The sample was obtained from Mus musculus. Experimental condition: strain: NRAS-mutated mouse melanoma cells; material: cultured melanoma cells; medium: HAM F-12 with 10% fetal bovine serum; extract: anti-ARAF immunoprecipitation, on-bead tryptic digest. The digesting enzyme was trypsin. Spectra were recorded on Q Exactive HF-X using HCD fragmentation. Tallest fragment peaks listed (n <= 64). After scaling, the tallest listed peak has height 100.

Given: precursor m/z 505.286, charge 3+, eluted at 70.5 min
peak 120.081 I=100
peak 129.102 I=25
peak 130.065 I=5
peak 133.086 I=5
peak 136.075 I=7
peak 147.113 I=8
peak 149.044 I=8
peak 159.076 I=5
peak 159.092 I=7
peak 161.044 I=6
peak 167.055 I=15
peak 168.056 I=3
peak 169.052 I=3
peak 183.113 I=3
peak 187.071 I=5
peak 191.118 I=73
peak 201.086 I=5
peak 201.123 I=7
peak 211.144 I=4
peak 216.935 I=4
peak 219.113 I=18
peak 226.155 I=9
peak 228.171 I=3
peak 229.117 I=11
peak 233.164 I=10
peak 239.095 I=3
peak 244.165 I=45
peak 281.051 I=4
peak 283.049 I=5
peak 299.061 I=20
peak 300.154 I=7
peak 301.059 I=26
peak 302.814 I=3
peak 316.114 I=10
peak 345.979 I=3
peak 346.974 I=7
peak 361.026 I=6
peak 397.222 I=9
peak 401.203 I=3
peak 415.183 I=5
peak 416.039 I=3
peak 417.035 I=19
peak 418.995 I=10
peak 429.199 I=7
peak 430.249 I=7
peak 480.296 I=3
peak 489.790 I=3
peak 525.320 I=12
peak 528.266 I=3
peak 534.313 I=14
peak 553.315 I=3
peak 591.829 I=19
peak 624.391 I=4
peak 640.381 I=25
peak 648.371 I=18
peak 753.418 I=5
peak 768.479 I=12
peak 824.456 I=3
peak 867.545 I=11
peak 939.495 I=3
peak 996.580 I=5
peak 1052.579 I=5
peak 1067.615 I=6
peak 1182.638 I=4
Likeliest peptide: AFLDAEVKPLWPK
Estimated confidence: 99%
Chemical formula: C74H112N16O18
Calculated mass: 1512.8341 Da
Cleavages seen: 10 of 12
Measured neutral mass: 1512.836 Da
Order not fixed by the main ion series: A1-F2, P9-L10
Fragment ions:
m/z 120.081: immonium F
m/z 129.102: y1-18
m/z 147.113: y1
m/z 159.076: int. DA-28
m/z 159.092: immonium W
m/z 187.071: int. DA
m/z 191.118: a2
m/z 201.086: int. AE
m/z 201.123: int. LD-28
m/z 211.144: int. PL
m/z 219.113: b2
m/z 226.155: y2-18
m/z 228.171: int. VK
m/z 229.117: int. LD
m/z 244.165: y2
m/z 300.154: int. LDA
m/z 316.114: int. DAE
m/z 397.222: int. PLW
m/z 415.183: int. DAEV
m/z 429.199: int. LDAE
m/z 430.249: y3
m/z 489.790: y8-18^2+
m/z 525.320: y4-18
m/z 534.313: y9^2+
m/z 591.829: y10^2+
m/z 640.381: y5
m/z 648.371: y11^2+
m/z 768.479: y6
m/z 867.545: y7
m/z 996.580: y8
m/z 1067.615: y9
m/z 1182.638: y10